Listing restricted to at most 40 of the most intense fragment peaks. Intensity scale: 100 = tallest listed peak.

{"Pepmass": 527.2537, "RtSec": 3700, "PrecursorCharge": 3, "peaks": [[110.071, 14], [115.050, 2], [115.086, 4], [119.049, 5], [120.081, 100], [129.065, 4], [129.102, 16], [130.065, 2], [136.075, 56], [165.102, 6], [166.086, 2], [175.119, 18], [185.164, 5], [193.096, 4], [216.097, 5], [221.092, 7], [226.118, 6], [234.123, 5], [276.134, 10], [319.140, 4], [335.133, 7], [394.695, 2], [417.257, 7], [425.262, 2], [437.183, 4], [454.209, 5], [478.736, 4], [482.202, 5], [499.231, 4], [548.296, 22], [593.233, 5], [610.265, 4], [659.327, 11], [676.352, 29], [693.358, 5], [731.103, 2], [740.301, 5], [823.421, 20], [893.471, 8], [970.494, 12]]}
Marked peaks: 175.119 [y1 +R] | 417.257 [y2 +K[GG]] | 548.296 [y3 +M] | 676.352 [y4 +Q] | 823.421 [y5 +F] | 970.494 [y6 +F] | 221.092 [b2 +YG] | 335.133 [b3 +N] | 482.202 [b4 +F] | 610.265 [b5 +Q] | 659.327 [y4-NH3] | 593.233 [b5-NH3] | 740.301 [b6-NH3] | 193.096 [a2] | 454.209 [a4] | 276.134 [FQ internal] | 319.140 [GNF internal] | 120.081 [imm F] | 136.075 [imm Y]
Possible peptides:
1) YGNFQFFQMK[GG]R (99%)
Elemental formula: C73H102N20O18S; Explained intensity: 75%; Backbone bonds with an ion: 9 of 10; Measured neutral mass: 1578.739 Da; Residues whose order the peaks leave open: Y1-G2

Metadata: Sample source (organism): Mus musculus. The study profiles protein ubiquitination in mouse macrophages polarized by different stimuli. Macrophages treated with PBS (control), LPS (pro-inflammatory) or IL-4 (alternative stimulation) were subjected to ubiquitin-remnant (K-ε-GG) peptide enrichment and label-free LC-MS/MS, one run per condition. The sample: material: macrophages; treatment: lipopolysaccharide; extract: K-ε-GG ubiquitin remnant peptide enrichment. The proteins had been digested by trypsin. The instrument in this experiment was Q Exactive; ions were fragmented by HCD.